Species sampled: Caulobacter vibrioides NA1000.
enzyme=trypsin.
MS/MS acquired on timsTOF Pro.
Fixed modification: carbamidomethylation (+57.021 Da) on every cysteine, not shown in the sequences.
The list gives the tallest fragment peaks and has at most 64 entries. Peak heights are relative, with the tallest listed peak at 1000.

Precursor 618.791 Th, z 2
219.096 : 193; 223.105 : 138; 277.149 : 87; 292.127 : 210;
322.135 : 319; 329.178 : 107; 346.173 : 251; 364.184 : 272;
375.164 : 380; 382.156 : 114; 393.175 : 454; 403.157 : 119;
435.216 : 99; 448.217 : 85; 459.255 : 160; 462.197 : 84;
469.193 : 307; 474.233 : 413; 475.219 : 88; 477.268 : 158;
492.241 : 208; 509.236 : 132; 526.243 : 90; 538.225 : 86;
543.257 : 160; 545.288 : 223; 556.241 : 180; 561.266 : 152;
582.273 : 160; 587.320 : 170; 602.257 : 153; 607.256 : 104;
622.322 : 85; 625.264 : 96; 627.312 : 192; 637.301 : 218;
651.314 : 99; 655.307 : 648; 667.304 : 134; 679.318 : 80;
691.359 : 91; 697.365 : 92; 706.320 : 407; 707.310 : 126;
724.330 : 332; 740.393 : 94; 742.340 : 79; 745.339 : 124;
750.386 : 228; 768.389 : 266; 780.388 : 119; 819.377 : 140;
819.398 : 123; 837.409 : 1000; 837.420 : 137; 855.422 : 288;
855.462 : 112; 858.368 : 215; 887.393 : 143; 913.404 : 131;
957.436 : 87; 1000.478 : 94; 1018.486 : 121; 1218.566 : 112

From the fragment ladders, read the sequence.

Precursor neutral mass is 1235.567 Da (m/z 618.791, charge state 2+).

y series read C-terminus first; origin at water plus a proton (19.018):
y2 219.096: +200.078 = maybe A + E; order not shown
y3 382.156: +163.060 = Y
y4 469.193: +87.037 = S
y5 582.273: +113.080 = L/I
y6 745.339: +163.066 = Y
Last y -> MH+ (whole peptide): 491.24 = a gap, not read here

From the N-terminus, the b series, with one proton (1.007) as its origin:
b2 292.127: +291.120 = maybe Q + Y; order not shown
b3 393.175: +101.048 = T
b4 492.241: +99.066 = V
b5 655.307: +163.066 = Y
b6 768.389: +113.082 = L/I
b7 855.422: +87.033 = S
b8 1018.486: +163.064 = Y
How far from the last b ion to MH+ minus water? 200.08 = maybe A + E; order not shown

Putting the steps together: <291.120>TVYLSY<200.078>. This is not a full sequence. Any L could be I.

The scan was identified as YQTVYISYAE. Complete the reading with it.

YQ weighs 291.122, for the gap of 291.120.
AE weighs 200.080, for the gap of 200.078.
The peptide's calculated mass is 1235.571 Da.

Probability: 98%
Peak assignments:
219.096 → y2
292.127 → b2
329.178 → int. QTV
346.173 → int. TVY-H2O
364.184 → int. TVY
375.164 → b3-H2O
382.156 → y3
393.175 → b3
469.193 → y4
474.233 → b4-H2O
475.219 → b4-NH3
477.268 → int. TVYI
492.241 → b4
582.273 → y5
627.312 → a5
637.301 → b5-H2O
655.307 → b5
740.393 → a6
745.339 → y6
750.386 → b6-H2O
768.389 → b6
837.409 → b7-H2O
855.422 → b7
1000.478 → b8-H2O
1018.486 → b8